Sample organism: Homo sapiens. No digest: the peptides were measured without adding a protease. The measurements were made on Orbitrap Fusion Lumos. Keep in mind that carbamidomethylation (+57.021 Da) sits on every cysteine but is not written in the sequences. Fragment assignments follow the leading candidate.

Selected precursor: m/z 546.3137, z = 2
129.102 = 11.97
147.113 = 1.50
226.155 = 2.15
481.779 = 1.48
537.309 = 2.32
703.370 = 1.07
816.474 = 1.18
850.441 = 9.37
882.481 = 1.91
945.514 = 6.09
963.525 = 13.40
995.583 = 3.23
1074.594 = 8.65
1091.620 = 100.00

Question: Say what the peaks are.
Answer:
- 129.102: y1-18
- 147.113: y1
- 537.309: precursor-18^2
- 703.370: y6
- 816.474: b7
- 850.441: y7
- 945.514: b8
- 963.525: y8
- 1091.620: precursor

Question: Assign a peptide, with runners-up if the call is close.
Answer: KLFERAAEK
Confidence: 0.95